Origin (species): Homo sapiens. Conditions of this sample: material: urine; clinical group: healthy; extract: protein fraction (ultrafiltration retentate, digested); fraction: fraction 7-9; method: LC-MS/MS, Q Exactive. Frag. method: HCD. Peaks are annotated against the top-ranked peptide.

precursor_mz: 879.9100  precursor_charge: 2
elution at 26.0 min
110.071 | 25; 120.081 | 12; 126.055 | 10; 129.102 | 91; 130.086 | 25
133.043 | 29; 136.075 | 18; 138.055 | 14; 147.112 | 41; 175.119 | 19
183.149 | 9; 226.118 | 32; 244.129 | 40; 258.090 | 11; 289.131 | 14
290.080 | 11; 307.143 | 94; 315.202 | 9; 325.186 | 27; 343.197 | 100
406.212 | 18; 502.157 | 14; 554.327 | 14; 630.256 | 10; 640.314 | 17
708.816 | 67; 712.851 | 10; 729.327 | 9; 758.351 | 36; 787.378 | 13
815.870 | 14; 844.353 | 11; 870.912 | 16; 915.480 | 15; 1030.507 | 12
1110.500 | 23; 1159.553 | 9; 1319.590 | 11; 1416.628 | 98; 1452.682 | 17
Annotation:
- 147.112: y1 +K
- 307.143: y2 +C(+57.02)
- 406.212: y3 +V
- 640.314: y5 +SF
- 787.378: y6 +F
- 915.480: y7 +K
- 1030.507: y8 +D
- 1159.553: y9 +E
- 1319.590: y10 +C(+57.02)
- 1416.628: y11 +P
- 708.816: y11++
- 758.351: y12++ +V
- 815.870: y13++ +D
- 244.129: b2 +KD
- 343.197: b3 +V
- 729.327: b6 +PC(+57.02)E
- 844.353: b7 +D
- 1452.682: b12
- 129.102: y1-H2O
- 130.086: y1-NH3
- 289.131: y2-H2O
- 226.118: b2-H2O
- 325.186: b3-H2O
- 315.202: a3
- 870.912: prec-H2O++
- 258.090: internal-PC(+57.02)
- 290.080: internal-C(+57.02)E
- 502.157: internal-PC(+57.02)ED
- 630.256: internal-PC(+57.02)EDK
- 120.081: imm(F)
- 133.043: imm(C(cam))
Best hit: KDVPC(+57.02)EDKFSFVC(+57.02)K (firm)
Mods: carbamidomethylation on C5 and carbamidomethylation on C13
Calculated monoisotopic mass: 1757.8117 Da
Precursor mass error: -3.5 ppm
Explained intensity: 87%
Bond coverage: 12 of 13
Residues whose order the peaks leave open: S10-F11